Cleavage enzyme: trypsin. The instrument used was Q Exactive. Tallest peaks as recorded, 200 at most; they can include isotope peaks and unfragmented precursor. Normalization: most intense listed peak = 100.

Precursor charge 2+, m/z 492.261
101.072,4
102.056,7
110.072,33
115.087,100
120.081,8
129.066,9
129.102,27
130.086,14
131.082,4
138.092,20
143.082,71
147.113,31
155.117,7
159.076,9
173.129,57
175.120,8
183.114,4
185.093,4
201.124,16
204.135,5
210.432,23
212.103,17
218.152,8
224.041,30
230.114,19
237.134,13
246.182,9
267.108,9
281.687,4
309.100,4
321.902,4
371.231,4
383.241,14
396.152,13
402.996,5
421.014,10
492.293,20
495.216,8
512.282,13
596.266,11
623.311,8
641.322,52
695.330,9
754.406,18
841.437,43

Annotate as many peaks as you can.
147.11: y1 +K
246.18: y2 +V
383.24: y3 +H
512.28: y4 +E
641.32: y5 +E
754.41: y6 +L
841.44: y7 +S
143.08: b2 +AA
230.11: b3 +S
129.10: y1-H2O
130.09: y1-NH3
623.31: y5-H2O
212.10: b3-H2O
115.09: a2
131.08: internal AS-CO
159.08: internal AS
173.13: internal SL-CO
183.11: internal SL-H2O
201.12: internal SL
237.13: internal HV
267.11: internal EH
396.15: internal EEH
495.22: internal EEHV
102.06: imm E
110.07: imm H

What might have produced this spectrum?
AASLEEHVK 99%

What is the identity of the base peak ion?
The peak at m/z 115.087 is the ion a2, which here means the first 2 residues (AA), charge 1+, minus CO.

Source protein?
NADH dehydrogenase (ahpF, P42974), residues 266 to 274.